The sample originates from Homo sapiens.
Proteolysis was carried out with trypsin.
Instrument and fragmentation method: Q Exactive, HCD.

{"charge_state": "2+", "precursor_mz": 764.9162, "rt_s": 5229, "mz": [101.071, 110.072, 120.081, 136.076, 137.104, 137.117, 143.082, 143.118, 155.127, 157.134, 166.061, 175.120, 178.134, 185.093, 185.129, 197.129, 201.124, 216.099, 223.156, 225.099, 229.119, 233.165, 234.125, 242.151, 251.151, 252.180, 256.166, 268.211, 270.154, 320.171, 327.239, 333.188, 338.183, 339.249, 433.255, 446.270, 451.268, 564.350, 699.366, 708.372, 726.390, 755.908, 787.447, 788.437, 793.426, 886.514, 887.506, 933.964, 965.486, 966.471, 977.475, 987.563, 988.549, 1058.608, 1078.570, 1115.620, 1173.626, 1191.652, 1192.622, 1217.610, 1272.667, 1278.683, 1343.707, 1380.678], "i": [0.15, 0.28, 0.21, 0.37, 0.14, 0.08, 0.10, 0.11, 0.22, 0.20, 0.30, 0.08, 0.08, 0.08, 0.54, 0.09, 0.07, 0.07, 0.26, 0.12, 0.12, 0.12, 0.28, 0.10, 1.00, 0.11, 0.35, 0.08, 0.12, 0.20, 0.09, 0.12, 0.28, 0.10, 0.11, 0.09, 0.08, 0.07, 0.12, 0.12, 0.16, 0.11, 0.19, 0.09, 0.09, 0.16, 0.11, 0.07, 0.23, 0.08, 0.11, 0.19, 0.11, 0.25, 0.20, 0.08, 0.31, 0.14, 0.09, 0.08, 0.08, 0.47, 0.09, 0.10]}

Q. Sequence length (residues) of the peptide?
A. Its length is 13 residues.

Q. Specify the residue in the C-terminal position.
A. Lysine (K)

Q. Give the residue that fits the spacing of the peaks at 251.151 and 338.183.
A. With a residue mass of 87.032, serine (S) matches the gap of 87.032.

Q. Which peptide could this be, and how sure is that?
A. LHSLLGDYYQAIK[+8.0142]
ID confidence: very high, 99%

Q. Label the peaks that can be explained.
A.
mz,ion
155.127,y1
268.211,y2
339.249,y3
965.486,y8
1078.570,y9
1191.652,y10
1278.683,y11
708.372,y12^2
251.151,b2
338.183,b3
451.268,b4
564.350,b5
137.117,y1-H2O
699.366,y12-H2O^2
320.171,b3-H2O
433.255,b4-H2O
223.156,a2
755.908,p-H2O^2
157.134,internal AI-CO
185.129,internal AI
201.124,internal SL
225.099,internal HS
101.071,imm. Q
110.072,imm. H
136.076,imm. Y

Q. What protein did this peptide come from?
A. Eukaryotic translation initiation factor 3 subunit L (EIF3L, Q9Y262), residues 280 to 292.

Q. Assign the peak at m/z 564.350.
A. Peak at m/z 564.350, assigned b5: the first 5 residues (LHSLL), charge 1+.

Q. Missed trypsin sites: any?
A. The peptide contains none.

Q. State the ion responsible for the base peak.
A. m/z 251.151 is identified as b2, representing the first 2 residues (LH), charge 1+.